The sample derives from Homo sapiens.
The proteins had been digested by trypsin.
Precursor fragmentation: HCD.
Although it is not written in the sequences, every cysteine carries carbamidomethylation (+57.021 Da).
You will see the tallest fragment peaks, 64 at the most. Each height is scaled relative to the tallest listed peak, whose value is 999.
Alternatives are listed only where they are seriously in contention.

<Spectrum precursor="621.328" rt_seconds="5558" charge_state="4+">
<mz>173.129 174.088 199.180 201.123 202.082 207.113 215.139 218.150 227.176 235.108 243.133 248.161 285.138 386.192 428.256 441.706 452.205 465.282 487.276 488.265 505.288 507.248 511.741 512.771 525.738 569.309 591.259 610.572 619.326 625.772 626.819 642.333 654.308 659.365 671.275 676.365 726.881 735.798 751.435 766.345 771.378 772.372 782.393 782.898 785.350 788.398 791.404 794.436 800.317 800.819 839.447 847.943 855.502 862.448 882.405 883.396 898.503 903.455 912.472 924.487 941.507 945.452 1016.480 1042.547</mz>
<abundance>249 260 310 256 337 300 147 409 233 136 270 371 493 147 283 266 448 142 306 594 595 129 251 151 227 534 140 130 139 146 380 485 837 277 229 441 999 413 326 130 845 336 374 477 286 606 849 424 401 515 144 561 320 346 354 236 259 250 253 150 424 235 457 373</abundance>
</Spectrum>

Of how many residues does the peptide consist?
Its length is 20 residues.

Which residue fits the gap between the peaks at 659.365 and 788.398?
A difference of 129.033 is observed; it matches glutamate (E), residue mass 129.043.

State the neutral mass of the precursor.
From (m/z − 1.00728) × 4 we get 2481.283 Da.

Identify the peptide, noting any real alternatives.
- (+43.01)-RPYAKELETVDFKDKLEETK, 0.98

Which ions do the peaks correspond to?
248.161 y2, 386.192 b6-NH3^2, 507.248 b8-NH3^2, 569.309 y9^2, 619.326 y5, 626.819 y10^2, 642.333 b5-NH3, 659.365 b5, 676.365 y11^2, 726.881 y12^2, 771.378 b6-NH3, 782.393 y13-H2O^2, 782.898 y13-NH3^2, 788.398 b6, 791.404 y13^2, 839.447 y14-NH3^2, 847.943 y14^2, 862.448 y7, 903.455 y15-H2O^2, 912.472 y15^2